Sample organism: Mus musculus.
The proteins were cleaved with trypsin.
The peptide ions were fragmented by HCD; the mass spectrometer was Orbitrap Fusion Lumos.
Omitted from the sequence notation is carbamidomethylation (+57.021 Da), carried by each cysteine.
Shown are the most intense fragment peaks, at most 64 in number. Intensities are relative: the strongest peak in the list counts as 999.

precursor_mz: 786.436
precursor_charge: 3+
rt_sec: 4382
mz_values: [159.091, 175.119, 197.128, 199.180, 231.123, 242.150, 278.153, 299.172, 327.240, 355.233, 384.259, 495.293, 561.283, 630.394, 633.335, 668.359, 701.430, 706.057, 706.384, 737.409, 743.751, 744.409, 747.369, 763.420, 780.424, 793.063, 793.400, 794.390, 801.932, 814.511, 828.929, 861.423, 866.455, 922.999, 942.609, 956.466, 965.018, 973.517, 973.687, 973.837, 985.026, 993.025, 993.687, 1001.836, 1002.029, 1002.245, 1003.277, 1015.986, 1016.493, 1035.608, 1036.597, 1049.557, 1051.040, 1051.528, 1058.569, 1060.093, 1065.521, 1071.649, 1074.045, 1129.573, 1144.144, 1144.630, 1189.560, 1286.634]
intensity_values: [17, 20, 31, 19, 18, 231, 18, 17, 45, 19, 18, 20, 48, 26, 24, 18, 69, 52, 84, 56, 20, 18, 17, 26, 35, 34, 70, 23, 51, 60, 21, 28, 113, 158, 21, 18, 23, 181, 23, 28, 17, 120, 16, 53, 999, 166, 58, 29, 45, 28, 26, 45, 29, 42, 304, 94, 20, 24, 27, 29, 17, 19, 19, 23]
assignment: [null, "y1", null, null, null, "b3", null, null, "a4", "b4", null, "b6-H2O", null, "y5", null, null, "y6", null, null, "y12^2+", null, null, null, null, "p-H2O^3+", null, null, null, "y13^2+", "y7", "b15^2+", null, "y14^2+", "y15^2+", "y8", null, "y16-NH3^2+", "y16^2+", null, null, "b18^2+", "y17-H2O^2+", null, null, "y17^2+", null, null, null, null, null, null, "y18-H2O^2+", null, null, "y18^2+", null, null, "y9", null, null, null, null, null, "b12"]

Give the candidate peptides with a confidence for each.
AGLLGTLEEMRDEKLAQLITR (near certain)

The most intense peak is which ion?
m/z 1002.029 is y17^2+: the last 17 residues (GTLEEMRDEKLAQLITR), charge 2+.

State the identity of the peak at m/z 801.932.
The ion y13^2+ accounts for m/z 801.932: the last 13 residues (EMRDEKLAQLITR), charge 2+.

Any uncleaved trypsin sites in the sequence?
2 found, after R11 and K14.

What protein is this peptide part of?
Myosin-4 (Myh4, Q5SX39), residues 771 to 791.